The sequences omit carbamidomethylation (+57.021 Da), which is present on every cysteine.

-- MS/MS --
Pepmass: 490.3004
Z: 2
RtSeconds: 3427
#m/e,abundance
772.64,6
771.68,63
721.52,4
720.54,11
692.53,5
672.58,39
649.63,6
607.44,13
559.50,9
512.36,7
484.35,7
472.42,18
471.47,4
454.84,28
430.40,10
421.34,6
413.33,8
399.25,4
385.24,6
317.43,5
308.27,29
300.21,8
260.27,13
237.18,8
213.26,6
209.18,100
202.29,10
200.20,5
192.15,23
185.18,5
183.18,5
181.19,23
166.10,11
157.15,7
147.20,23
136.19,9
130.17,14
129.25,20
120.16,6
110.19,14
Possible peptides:
1. AHVLEGLLK	confident, 99%
PTMs: none
Elemental formula: C45H78N12O12
Monoisotopic mass: 978.5862 Da
Error: +0.0 ppm
Intensity explained: 75%
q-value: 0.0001
Species: Deinococcus radiodurans
Precursor neutral mass: 978.586 Da
Residues whose order the peaks leave open: none
Ions assigned: 147.20 -> y1; 260.27 -> y2; 430.40 -> y4; 559.50 -> y5; 672.58 -> y6; 771.68 -> y7; 454.84 -> y8 2+; 209.18 -> b2; 308.27 -> b3; 421.34 -> b4; 607.44 -> b6; 720.54 -> b7; 129.25 -> y1-H2O; 413.33 -> y4-NH3; 192.15 -> b2-NH3; 181.19 -> a2; 692.53 -> a7; 110.19 -> immonium H; 721.52 -> b7 M+1; 772.64 -> y7 M+1

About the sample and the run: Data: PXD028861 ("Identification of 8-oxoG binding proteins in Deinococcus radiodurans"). Sampled organism(s): Deinococcus radiodurans R1 = ATCC 13939 = DSM 20539. Conditions of this sample: strain: R1 (ATCC 13939); material: whole-cell lysate; genotype: wild type; treatment: 8-oxoG-modified RNA bait; medium: TGY; time: harvested at OD600 0.8; extract: RNA affinity pull-down eluate. Digestion: trypsin. Spectra were acquired by HCD fragmentation. Fragments were measured at unit resolution, so match them within 0.5 m/z.